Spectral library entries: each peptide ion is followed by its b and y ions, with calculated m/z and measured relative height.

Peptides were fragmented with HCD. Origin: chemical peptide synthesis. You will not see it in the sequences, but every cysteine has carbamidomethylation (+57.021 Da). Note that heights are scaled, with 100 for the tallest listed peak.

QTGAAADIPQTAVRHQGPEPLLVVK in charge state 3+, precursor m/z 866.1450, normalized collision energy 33
147.113 24 y1
230.114 33 b2
246.181 25 y2
287.135 10 b3
345.250 15 y3
358.172 10 b4
429.209 9 b5
458.334 12 y4
668.471 26 y6
822.483 9 y15^2
935.039 100 y17^2
951.587 9 y9
991.581 29 y18^2
1049.094 15 y19^2
1084.613 20 y20^2
1120.131 10 y21^2
1184.161 14 y23^2
1234.685 6 y24^2
1372.806 7 y12

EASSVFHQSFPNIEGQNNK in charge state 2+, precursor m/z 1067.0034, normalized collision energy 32
261.156 22 y2
375.151 5 b4
375.199 28 y3
474.219 5 b5
503.257 6 y4
560.279 72 y5
621.288 10 b6
689.321 35 y6
756.863 23 y13^2
758.347 33 b7
802.405 12 y7
886.405 31 b8
973.437 26 b9
1013.501 100 y9
1120.506 33 b10
1160.569 16 y10
1247.601 30 y11
1375.660 18 y12
1444.686 6 b13
1512.719 9 y13

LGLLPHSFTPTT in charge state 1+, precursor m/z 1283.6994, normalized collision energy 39
171.113 33 b2
221.113 11 y2
284.197 100 b3
318.166 40 y3
397.281 7 b4
419.214 9 y4
494.334 4 b5
631.393 9 b6
653.314 4 y6
718.425 10 b7
790.373 4 y7
865.493 6 b8
887.426 6 y8

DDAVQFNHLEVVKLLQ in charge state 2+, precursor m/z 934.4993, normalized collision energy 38
147.076 25 y1
231.061 48 b2
260.160 13 y2
302.098 100 b3
401.167 24 b4
501.340 7 y4
529.225 5 b5
585.265 2 b10^2
676.294 6 b6
804.923 4 b14^2
927.396 25 b8
1040.480 17 b9
1169.522 45 b10
1268.591 31 b11
1367.659 15 b12

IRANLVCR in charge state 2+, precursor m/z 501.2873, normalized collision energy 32
175.119 72 y1
270.192 17 b2
335.150 13 y2
434.218 17 y3
444.745 30 y7^2
455.272 11 b4
547.302 7 y4
568.357 33 b5
661.345 22 y5
667.425 69 b6
732.382 100 y6
827.456 28 b7

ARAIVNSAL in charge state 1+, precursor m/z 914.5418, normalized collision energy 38
132.102 17 y1
203.139 19 y2
228.146 100 b2
299.183 78 b3
412.267 32 b4
511.335 29 b5
625.378 56 b6
712.410 34 b7
783.447 46 b8

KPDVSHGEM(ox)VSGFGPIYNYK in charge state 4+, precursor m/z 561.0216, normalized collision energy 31
147.113 9 y1
226.155 6 b2
294.145 2 y4^2
310.176 20 y2
333.152 2 b9^3
341.182 4 b3
350.687 2 y5^2
361.185 1 b7^2
366.175 1 b10^3
395.185 4 b11^3
399.213 77 y6^2
414.192 4 b12^3
424.219 20 y3
425.706 16 b8^2
427.724 17 y7^2
440.250 3 b4
482.222 2 b14^3
499.224 52 b9^2
501.258 2 y8^2
527.282 3 b5
548.758 26 b10^2
552.268 3 b16^3
572.268 1 y15^3
587.282 100 y4
592.274 20 b11^2
601.279 1 y16^3
620.785 81 b12^2
634.301 2 y17^3
664.341 6 b6
694.319 14 b13^2
696.337 2 y12^2
698.991 3 b19^3
700.366 54 y5
721.363 2 b7
722.830 50 b14^2
797.419 43 y6
827.898 1 b16^2
850.405 5 b8
854.441 30 y7
909.430 1 b17^2
997.441 4 b9
1001.509 2 y8
1058.531 4 y9
1096.509 2 b10
1240.563 2 b12

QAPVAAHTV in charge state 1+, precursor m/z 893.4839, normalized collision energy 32
200.103 13 b2
297.156 19 b3
356.193 100 y3
427.230 33 y4
467.261 26 b5
498.267 34 y5
538.298 16 b6
675.357 39 b7
694.388 80 y7
776.405 28 b8

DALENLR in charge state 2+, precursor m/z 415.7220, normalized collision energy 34
175.119 21 y1
187.071 29 b2
288.203 9 y2
300.155 2 b3
322.690 3 y5^2
402.246 39 y3
531.289 100 y4
644.373 74 y5
715.410 2 y6

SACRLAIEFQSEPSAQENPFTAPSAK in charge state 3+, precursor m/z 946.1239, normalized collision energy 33
147.113 5 y1
159.076 3 b2
218.150 9 y2
305.182 8 y3
319.107 1 b3
330.168 1 b6^2
386.710 2 b7^2
402.235 100 y4
409.724 4 y8^2
451.232 8 b8^2
473.272 33 y5
475.208 10 b4
524.766 4 b9^2
531.267 2 y10^2
574.320 18 y6
588.292 8 b5
588.795 1 b10^2
630.815 1 y12^2
632.311 4 b11^2
659.329 24 b6
674.331 1 y13^2
721.388 5 y7
722.857 20 y14^2
772.413 40 b7
818.441 52 y8
901.456 62 b8
932.484 18 y9
952.944 1 b17^2
1048.524 20 b9
1061.526 13 y10
1176.583 12 b10
1189.585 7 y11
1260.622 5 y12
1263.615 8 b11
1347.654 6 y13
1392.658 38 b12
1444.707 27 y14
1573.749 1 y15
1647.780 2 b15
1660.781 2 y16

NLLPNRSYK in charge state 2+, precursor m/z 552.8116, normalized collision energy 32
147.113 4 y1
228.134 43 b2
310.176 1 y2
341.218 20 b3
382.706 13 y6^2
397.208 1 y3
439.248 13 y7^2
495.790 2 y8^2
552.314 37 b5
553.309 18 y4
667.352 2 y5
708.415 1 b6
764.405 100 y6
795.447 1 b7
877.489 25 y7
958.510 2 b8
990.573 1 y8

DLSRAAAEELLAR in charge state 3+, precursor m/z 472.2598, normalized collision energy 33
175.119 31 y1
180.124 3 y3^2
236.629 1 b4^2
236.666 3 y4^2
246.156 43 y2
272.148 2 b5^2
307.666 3 b6^2
316.150 1 b3
343.185 2 b7^2
359.240 75 y3
407.706 1 b8^2
472.251 12 b4
472.324 83 y4
543.289 9 b5
550.315 4 y10^2
593.831 100 y11^2
601.367 54 y5
614.326 29 b6
650.373 2 y12^2
685.363 41 b7
730.409 18 y6
801.446 9 y7
814.405 37 b8
872.484 2 y8
943.448 34 b9
1056.532 4 b10

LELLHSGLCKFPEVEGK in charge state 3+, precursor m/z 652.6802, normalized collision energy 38
147.113 28 y1
204.134 52 y2
243.134 100 b2
329.674 14 y6^2
333.177 30 y3
356.218 29 b3
403.208 3 y7^2
432.245 36 y4
432.253 36 b8^2
469.302 4 b4
561.288 12 y5
606.361 4 b5
658.341 87 y6
675.840 7 y12^2
744.369 15 y13^2
750.414 10 b7
805.409 23 y7
857.453 5 y15^2
863.499 8 b8
933.504 7 y8
1023.529 5 b9
1350.672 4 y12

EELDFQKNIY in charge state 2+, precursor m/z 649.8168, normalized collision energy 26
182.081 78 y1
259.092 64 b2
295.165 21 y2
372.177 9 b3
445.716 4 b7^2
487.203 10 b4
502.738 26 b8^2
520.774 4 y8^2
537.303 25 y4
559.280 14 b9^2
634.272 8 b5
665.362 18 y5
762.330 13 b6
812.430 27 y6
890.425 24 b7
927.457 44 y7
1004.468 100 b8
1040.541 34 y8
1117.552 44 b9